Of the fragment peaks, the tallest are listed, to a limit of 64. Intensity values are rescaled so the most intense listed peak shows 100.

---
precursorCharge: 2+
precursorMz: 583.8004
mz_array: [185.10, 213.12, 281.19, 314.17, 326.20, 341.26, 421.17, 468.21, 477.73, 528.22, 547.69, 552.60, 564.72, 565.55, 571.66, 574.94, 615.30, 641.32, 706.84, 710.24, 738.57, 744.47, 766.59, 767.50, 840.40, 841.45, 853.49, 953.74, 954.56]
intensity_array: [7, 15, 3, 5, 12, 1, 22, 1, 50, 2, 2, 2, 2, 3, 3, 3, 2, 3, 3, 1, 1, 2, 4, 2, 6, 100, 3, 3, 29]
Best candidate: IVLPEGEDER(+10)
Chance of being right: 0.99
Modified residues: a heavy SILAC label on R10 | Molecular formula: C43[13C]6H81N9[15N]4O19 | Calculated mass: 1165.5854 Da | Precursor mass error: +0.7 ppm | Cleavages seen: 4 of 9 | Protein: Phosphate acetyltransferase (pta, P65862) | Species: Staphylococcus aureus | Measured neutral mass: 1165.586 Da | Order not fixed by the main ion series: I1-V2, E5-D8, E9-R10
Assignments:
213.12  b2
314.17  y2
326.20  b3
421.17  y7++
477.73  y8++
574.94  p-H2O++
744.47  y6
841.45  y7
853.49  b8
954.56  y8

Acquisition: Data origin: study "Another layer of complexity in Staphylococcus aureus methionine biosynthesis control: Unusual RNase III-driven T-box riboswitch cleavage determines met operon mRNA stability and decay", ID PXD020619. Organism: Staphylococcus aureus subsp. aureus str. Newman. Experimental condition: strain: Newman; material: cells; medium: chemically defined medium without methionine; treatment: methionine addition after methionine deprivation; dose: 10 mM methionine. The digestion used trypsin. Low-resolution MS/MS; allow 0.5 m/z on fragment masses.